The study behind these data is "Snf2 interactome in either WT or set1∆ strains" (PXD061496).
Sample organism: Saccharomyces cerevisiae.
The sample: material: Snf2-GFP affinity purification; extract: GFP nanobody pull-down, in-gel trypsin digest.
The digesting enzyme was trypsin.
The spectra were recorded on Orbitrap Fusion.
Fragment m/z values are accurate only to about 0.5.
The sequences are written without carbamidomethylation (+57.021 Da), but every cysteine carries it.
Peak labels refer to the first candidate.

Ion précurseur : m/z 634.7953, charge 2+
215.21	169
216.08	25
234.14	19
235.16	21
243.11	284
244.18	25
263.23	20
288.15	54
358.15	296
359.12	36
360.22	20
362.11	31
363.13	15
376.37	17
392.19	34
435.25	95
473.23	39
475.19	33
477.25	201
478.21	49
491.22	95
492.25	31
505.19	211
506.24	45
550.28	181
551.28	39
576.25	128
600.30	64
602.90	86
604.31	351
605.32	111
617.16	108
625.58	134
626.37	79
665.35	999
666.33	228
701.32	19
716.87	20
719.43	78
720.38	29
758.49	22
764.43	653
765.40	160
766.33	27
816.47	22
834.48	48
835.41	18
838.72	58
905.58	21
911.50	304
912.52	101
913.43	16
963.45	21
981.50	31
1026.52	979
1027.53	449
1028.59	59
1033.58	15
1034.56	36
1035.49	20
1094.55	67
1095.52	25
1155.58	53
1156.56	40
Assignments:
288.15 → y2 +LR
435.25 → y3 +M[+15.9949]
550.28 → y4 +D
665.35 → y5 +D
764.43 → y6 +V
911.50 → y7 +F
1026.52 → y8 +D
1155.58 → y9 +E
243.11 → b2 +IE
358.15 → b3 +D
505.19 → b4 +F
604.31 → b5 +V
719.43 → b6 +D
834.48 → b7 +D
981.50 → b8 +M[+15.9949]
1094.55 → b9 +L
701.32 → b6-H2O
816.47 → b7-H2O
963.45 → b8-H2O
215.21 → a2
477.25 → a4
576.25 → a5
625.58 → p-H2O++
359.12 → b3 13C
506.24 → b4 13C
551.28 → y4 13C
605.32 → b5 13C
666.33 → y5 13C
720.38 → b6 13C
765.40 → y6 13C
835.41 → b7 13C
912.52 → y7 13C
1027.53 → y8 13C
1095.52 → b9 13C
1156.56 → y9 13C
Candidates, best first:
1. IEDFVDDM[+15.9949]LR: very strong, 99%
Mods: oxidation on M8; Formula: C54H85N13O20S; Precursor error: +0.5 ppm; Intensity explained: 86%; Species: Saccharomyces cerevisiae; Residues whose order the peaks leave open: none